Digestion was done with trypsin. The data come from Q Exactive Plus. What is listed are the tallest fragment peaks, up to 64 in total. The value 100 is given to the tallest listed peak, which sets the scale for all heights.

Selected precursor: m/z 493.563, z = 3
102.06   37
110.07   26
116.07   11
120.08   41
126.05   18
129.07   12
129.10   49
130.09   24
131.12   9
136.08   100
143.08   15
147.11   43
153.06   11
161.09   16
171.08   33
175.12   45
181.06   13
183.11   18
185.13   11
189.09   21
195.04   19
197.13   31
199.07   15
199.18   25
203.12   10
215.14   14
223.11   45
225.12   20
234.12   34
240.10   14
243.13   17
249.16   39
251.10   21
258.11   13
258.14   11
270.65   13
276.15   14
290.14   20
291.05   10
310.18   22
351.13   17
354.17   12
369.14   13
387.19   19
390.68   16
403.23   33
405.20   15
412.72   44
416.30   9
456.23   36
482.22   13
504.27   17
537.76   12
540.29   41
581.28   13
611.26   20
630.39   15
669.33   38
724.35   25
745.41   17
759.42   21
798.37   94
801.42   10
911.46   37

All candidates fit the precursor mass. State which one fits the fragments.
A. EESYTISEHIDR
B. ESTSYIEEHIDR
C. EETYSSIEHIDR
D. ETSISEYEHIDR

B; ESTSYIEEHIDR.

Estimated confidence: 99%
Fragment annotation:
y1 175.12
y2 290.14
y3 403.23
y4 540.29
y4 2+ 270.65
y5 669.33
y6 798.37
y7 911.46
y7 2+ 456.23
y8 2+ 537.76
y9 2+ 581.28
y6-H2O 2+ 390.68
b2-H2O 199.07
a1 102.06
a2 189.09
immonium H 110.07
immonium Y 136.08